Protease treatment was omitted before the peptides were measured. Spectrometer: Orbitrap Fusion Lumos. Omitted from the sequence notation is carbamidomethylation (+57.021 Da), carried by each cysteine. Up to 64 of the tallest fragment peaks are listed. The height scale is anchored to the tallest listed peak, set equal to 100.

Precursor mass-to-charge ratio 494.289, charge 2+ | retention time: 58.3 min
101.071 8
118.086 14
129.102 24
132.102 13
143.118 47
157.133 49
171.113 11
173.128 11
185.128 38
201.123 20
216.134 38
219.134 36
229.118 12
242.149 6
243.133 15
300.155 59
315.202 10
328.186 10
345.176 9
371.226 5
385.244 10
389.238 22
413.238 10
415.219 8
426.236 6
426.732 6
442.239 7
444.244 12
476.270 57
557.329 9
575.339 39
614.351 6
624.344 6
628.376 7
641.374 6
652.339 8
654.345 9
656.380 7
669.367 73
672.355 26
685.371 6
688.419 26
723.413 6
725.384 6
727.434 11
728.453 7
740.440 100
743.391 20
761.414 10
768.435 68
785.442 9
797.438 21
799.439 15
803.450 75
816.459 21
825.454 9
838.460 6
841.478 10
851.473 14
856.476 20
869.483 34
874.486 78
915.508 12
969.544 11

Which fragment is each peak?
132.102 y1; 389.238 y3; 476.270 y4; 575.339 y5; 688.419 y6; 803.450 y7; 874.486 y8; 185.128 b2; 300.155 b3; 413.238 b4; 727.434 b7; 856.476 b8; 243.133 y2-H2O; 371.226 y3-H2O; 557.329 y5-H2O; 785.442 y7-H2O; 838.460 b8-H2O; 157.133 a2; 385.244 a4; 315.202 int(VSK); 328.186 int(DLV); 345.176 int(SKE); 415.219 int(DLVS); 444.244 int(VSKE)

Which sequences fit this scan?
IADLVSKEL
Probability: 0.99

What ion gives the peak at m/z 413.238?
Assignment for m/z 413.238: b4, i.e. the first 4 residues (IADL), charge 1+.

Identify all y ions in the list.
y1, y3, y4, y5, y6, y7 and y8.

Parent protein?
General transcription and DNA repair factor IIH helicase subunit XPD (ERCC2, P18074, Homo sapiens), residues 217 to 225.